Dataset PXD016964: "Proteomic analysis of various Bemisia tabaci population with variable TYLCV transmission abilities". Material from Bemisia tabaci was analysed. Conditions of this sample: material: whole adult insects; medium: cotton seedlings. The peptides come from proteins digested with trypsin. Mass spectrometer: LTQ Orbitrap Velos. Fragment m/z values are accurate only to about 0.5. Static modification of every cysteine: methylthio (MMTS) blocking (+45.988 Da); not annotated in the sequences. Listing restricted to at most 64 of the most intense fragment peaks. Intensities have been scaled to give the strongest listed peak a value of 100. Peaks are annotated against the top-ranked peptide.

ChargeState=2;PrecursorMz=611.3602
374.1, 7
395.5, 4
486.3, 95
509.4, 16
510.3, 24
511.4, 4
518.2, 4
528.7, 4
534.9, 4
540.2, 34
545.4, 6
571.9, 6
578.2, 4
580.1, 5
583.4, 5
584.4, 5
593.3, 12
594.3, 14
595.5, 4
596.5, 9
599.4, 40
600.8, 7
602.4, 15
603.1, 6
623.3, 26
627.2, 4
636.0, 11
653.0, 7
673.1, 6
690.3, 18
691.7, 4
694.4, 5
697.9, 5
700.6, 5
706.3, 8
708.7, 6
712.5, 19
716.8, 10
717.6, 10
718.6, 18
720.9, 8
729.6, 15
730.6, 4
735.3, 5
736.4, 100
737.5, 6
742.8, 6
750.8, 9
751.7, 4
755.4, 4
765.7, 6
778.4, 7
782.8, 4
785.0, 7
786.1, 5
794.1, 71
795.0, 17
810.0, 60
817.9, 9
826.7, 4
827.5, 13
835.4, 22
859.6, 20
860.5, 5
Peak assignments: 486.3 -> y4 | 599.4 -> y5 | 712.5 -> y6 | 827.5 -> y7 | 510.3 -> b5 | 623.3 -> b6 | 736.4 -> b7 | 694.4 -> y6-H2O | 602.4 -> parent-H2O(2+) | 511.4 -> b5 iso1 | 737.5 -> b7 iso1
Possible sequences: {"[-17.0265]-QAVLDLIPIEK": "90%"}
Precursor error: +3.4 ppm | Cleavages seen: 4 of 10 | Observed mass: 1220.706 Da | Order taken from the database: Q1-L4, P8-K11